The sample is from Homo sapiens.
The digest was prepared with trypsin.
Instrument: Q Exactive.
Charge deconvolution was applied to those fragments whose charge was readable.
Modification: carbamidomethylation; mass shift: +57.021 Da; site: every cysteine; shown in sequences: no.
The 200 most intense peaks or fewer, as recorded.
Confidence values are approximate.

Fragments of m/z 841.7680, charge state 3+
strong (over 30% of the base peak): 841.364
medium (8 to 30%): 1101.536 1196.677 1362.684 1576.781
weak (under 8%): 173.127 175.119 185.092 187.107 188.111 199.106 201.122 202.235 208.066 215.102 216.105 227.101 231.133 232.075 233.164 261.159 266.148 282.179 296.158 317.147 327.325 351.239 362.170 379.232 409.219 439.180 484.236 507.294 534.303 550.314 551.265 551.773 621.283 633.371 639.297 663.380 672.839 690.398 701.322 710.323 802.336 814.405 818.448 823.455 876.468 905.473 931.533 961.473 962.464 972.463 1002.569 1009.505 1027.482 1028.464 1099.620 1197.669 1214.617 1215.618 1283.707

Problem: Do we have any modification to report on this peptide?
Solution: No.

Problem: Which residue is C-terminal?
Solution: The residue is arginine (R).

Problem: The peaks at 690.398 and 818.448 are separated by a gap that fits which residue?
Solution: The separation is 128.050, consistent with glutamine (Q) at residue mass 128.059.

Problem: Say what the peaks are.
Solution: 175.12: y1 +R, 534.30: y4 +PVY, 633.37: y5 +V, 690.40: y6 +G, 818.45: y7 +Q, 931.53: y8 +L, 1002.57: y9 +A, 1099.62: y10 +P, 550.31: y10^2+, 1196.68: y11 +P, 1283.71: y12 +S, 187.11: b2 +VS, 1009.51: b10, 282.18: b3-H2O, 379.23: b4-H2O, 173.13: int SL-CO, 185.09: int SP, 199.11: int PE-CO, 201.12: int SL, 227.10: int PE, 232.08: int AC, 266.15: int PPA, 439.18: int PEPD, 484.24: int PDSIA, 507.29: int PPALQ, 639.30: int PEPDSI, 188.11: b2 isotope

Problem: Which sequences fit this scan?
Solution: VSLPEPDSIACASPPALQGVPVYR (high)

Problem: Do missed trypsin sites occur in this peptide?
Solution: No missed cleavages.